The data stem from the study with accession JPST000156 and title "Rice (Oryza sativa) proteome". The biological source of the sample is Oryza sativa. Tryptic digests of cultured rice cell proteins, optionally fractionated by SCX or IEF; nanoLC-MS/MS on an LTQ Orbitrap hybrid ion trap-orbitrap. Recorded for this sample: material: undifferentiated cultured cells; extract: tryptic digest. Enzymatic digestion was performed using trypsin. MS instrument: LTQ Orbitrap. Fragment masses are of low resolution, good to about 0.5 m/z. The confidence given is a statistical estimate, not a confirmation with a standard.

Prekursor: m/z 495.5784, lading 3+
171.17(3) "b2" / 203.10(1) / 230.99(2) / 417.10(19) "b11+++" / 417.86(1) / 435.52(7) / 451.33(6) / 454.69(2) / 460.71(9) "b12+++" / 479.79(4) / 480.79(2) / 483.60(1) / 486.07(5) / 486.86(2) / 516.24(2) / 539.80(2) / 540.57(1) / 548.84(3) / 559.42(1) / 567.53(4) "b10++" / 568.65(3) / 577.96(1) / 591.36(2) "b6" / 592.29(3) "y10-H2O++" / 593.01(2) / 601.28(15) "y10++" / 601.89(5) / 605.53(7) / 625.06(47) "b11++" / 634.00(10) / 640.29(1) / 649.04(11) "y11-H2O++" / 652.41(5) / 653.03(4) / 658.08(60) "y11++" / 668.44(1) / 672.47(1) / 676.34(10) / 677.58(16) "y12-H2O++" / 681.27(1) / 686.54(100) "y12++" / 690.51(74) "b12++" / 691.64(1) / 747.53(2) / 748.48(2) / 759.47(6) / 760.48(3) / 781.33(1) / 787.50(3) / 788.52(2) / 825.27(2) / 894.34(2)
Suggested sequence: LGLGLHLYHEDMS [0.99]
Modified residues: none; Formula: C66H101N17O20S; Monoisotopic mass: 1483.7129 Da; Error: +0.3 ppm; Explained intensity: 75%; Backbone bonds with an ion: 7 of 12; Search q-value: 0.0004; Protein: Os01g0876900 protein (Os01g0876900, Q8L4C2); Position in protein: 176-188; Taxon: Oryza sativa; Neutral mass: 1483.713 Da